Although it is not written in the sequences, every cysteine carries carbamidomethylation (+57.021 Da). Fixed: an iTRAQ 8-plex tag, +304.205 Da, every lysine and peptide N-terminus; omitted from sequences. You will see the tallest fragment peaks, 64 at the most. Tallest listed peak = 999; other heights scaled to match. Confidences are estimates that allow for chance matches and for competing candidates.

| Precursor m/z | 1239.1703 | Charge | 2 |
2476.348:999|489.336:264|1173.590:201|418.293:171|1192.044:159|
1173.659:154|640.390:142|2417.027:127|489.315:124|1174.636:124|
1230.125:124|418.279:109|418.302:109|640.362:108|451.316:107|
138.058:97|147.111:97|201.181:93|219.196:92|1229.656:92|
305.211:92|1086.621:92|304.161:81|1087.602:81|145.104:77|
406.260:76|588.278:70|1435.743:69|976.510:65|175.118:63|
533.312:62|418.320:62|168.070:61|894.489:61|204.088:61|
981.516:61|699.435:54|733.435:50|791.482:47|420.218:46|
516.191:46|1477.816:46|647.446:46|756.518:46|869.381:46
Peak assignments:
175.118  y1 +R
640.390  y6
1086.621  y10
1173.659  y11 +S
1435.743  y13 +FD
418.293  b1 +I
489.336  b2 +A
756.518  b5 +PGL
1230.125  prec-H2O^2
Hits:
* IAPGLASQFDSPYSVPSIAPR (prob. 0.90)
Chemical formula: C106[13C]7H177N28[15N]O33
Mass error: -0.3 ppm
Matched intensity: 22%
Bonds covered: 8 of 20
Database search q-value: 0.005
Neutral mass: 2476.326 Da

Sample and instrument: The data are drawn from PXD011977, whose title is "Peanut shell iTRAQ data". The sample is from Arachis hypogaea. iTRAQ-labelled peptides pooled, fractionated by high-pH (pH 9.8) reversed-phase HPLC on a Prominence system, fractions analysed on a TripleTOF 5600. Experimental condition: run type: fraction series; material: shell; extract: high-pH reversed-phase peptide fraction; itraq channels: mixed treatment conditions. Protein cleavage by trypsin. The mass spectrometer was TripleTOF 5600.